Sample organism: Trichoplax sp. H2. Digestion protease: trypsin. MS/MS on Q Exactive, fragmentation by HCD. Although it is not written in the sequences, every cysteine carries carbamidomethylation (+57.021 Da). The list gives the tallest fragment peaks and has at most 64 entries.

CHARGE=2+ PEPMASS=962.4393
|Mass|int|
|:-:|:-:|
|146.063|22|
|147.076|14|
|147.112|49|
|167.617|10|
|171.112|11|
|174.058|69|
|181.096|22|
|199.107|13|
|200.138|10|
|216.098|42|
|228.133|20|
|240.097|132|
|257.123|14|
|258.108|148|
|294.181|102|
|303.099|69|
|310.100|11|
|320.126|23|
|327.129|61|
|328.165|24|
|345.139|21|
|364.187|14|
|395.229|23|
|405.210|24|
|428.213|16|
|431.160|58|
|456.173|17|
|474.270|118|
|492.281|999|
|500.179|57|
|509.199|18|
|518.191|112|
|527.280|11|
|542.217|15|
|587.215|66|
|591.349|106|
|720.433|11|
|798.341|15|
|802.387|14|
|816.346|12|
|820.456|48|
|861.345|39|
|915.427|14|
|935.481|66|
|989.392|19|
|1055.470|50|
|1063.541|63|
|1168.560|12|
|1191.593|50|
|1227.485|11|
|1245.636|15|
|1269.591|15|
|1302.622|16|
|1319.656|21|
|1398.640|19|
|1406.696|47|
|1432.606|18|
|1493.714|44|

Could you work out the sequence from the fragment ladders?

The uncharged mass of the precursor at m/z 962.4393 (2+) is 1922.864 Da.

y series, read from the C-terminus, beginning at water plus a proton (19.018):
y1 147.112: +128.094 = K
y2 294.181: +147.069 = F
y3 395.229: +101.048 = T
y4 492.281: +97.052 = P
y5 591.349: +99.068 = V
y7 820.456: +229.107 = possibly Q + T
y8 935.481: +115.025 = D
y9 1063.541: +128.060 = Q
y10 1191.593: +128.052 = Q
y11 1319.656: +128.063 = Q
y12 1406.696: +87.040 = S
y13 1493.714: +87.018 = S
Delta (MH+ - last y): 430.16 = a gap (residues unknown)

b ions read from the N-terminal end; the starting point is a proton (1.007):
b1 174.058: +173.051 = M with the terminal +42.01
b2 303.099: +129.041 = E
b3 431.160: +128.061 = Q
b4 518.191: +87.031 = S
b? 861.345: +343.154 = a gap (residues unknown)
b? 989.392: +128.047 = Q
b? 1432.606: +443.214 = a gap (residues unknown)

Combined: [Acetyl]-MEQSSQQQD<229.107>VPTFK. These steps give only the mass of each gap.

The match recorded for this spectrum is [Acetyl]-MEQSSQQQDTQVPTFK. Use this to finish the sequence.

229.107 = TQ (calculated 229.106)
Total: 1922.868 Da calculated, 1922.864 Da from the precursor.

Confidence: 99%
Peak annotations:
492.281 → y4+
258.108 → internal EQ
240.097 → internal EQ-H2O
474.270 → y4-H2O+
518.191 → b4+
591.349 → y5+
294.181 → y2+
174.058 → b1+
303.099 → b2+
935.481 → y8+
587.215 → b5-H2O+
1063.541 → y9+
327.129 → internal EQS-H2O
431.160 → b3+
500.179 → b4-H2O+
1191.593 → y10+
147.112 → y1+
820.456 → y7+
1406.696 → y12+
1493.714 → y13+
216.098 → internal QS
861.345 → b7+
395.229 → y3+
146.063 → a1+
181.096 → internal PT-H2O
1319.656 → y11+
345.139 → internal EQS
228.133 → internal QV
989.392 → b8+
1432.606 → b12+
1302.622 → y11-NH3+
802.387 → y14-H2O++
257.123 → internal QQ
199.107 → internal PT
171.112 → internal PT-CO
200.138 → internal QV-CO